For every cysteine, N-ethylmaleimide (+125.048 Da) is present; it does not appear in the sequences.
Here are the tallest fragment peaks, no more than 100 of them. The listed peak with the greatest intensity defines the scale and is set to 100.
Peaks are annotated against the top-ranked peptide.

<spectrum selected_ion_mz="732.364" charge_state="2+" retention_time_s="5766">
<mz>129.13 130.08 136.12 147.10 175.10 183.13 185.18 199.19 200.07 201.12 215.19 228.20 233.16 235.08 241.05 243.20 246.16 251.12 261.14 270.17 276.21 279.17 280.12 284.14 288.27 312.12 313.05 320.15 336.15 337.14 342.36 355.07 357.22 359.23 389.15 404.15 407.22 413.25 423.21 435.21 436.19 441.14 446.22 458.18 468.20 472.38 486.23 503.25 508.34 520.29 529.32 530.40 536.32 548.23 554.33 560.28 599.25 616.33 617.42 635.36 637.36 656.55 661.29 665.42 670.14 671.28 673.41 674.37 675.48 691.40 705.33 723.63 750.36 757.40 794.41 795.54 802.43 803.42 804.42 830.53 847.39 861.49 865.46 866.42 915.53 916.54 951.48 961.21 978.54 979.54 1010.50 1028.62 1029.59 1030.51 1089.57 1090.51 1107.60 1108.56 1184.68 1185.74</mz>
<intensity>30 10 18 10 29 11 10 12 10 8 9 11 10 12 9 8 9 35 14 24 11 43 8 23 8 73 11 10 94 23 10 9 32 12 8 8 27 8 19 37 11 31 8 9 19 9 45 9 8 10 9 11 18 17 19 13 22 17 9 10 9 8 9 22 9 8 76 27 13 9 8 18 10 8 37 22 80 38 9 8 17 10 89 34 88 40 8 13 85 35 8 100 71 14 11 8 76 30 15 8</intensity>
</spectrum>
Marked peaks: 175.10 = y1 +R, 276.21 = y2 +T, 423.21 = y3 +F, 536.32 = y4 +L, 665.42 = y5 +E, 794.41 = y6 +E, 865.46 = y7 +A, 978.54 = y8 +I, 1107.60 = y9 +E, 554.33 = y9²⁺, 357.22 = b2 +CK, 486.23 = b3 +E, 599.25 = b4 +I, 1089.57 = y9-H2O, 468.20 = b3-H2O, 458.18 = a3, 723.63 = p-H2O²⁺, 795.54 = y6 M+1, 866.42 = y7 M+1, 979.54 = y8 M+1, 1108.56 = y9 M+1
What it could be: {"CKEIAEELFTR": "almost certain, 99%"}
PTMs: only the fixed ones; Chemical formula: C64H102N16O21S; Calculated monoisotopic mass: 1462.7126 Da; Bonds covered: 9 of 10; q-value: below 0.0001; Source protein: AMP deaminase 2 (AMPD2, Q01433); Location: 69-79; Protein's organism: Homo sapiens; Measured neutral mass: 1462.713 Da

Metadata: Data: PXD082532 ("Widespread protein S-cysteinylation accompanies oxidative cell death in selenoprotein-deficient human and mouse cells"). Organisms in this study: Homo sapiens and Mus musculus. Enzymatic digestion was performed using trypsin. Mass spectrometer Orbitrap Fusion Lumos, fragmentation HCD. MS2 resolution: low (0.5 m/z tolerance).